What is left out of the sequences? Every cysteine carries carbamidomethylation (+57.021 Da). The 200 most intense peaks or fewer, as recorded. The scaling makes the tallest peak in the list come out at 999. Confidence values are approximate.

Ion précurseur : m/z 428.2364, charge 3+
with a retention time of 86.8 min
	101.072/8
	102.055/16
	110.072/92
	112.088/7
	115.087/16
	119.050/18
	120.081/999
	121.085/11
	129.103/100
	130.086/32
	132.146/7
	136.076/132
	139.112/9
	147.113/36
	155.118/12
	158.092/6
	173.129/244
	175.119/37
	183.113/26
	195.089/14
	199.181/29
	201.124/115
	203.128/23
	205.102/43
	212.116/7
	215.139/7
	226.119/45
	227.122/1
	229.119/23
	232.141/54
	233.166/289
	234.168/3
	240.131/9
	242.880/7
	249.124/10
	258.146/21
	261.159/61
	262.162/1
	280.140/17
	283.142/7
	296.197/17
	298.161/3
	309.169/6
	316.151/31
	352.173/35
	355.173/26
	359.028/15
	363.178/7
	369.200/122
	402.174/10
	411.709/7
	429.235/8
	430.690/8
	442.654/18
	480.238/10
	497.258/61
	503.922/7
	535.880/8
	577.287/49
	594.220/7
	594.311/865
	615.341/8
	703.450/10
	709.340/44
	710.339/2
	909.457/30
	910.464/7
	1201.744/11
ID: FLLSLDPQHGR
Posterior probability: 99%
Next best: none found
Modifications: none
Molecular formula: C58H91N17O16
Matched intensity: 83%
Cleavages seen: 8 of 10
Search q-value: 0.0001
Source protein: Alcohol dehydrogenase iron-type/glycerol dehydrogenase GldA domain-containing protein (HMPREF9195_00944, A0AA87NMD1)
Protein positions: 222-232
Neutral mass: 1281.687 Da
Stretches of unproven order: F1-L2, S4-L5
Ions assigned: 101.072 [imm. Q]; 110.072 [imm. H]; 112.088 [imm. R-NH3]; 120.081 [imm. F]; 121.085 [imm. F M+1]; 158.092 [y1-NH3]; 173.129 [int(LS-CO)]; 175.119 [y1]; 183.113 [int(LS-H2O)]; 195.089 [int(HG)]; 201.124 [int(LS)]; 226.119 [int(PQ)]; 227.122 [int(PQ) M+1]; 229.119 [int(LD)]; 232.141 [y2]; 233.166 [a2]; 234.168 [a2 M+1]; 261.159 [b2]; 262.162 [b2 M+1]; 316.151 [int(SLD)]; 352.173 [y3-NH3]; 355.173 [y6^2+]; 363.178 [int(PQH)]; 369.200 [y3]; 429.235 [int(LSLD)]; 497.258 [y4]; 577.287 [y5-NH3]; 594.311 [y5]; 709.340 [y6]; 710.339 [y6 M+1]; 909.457 [y8]; 910.464 [y8 M+1]

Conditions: The sample: organism: Treponema sp. T19; material: cell pellet. The digest was prepared with trypsin. The instrument used was Q Exactive.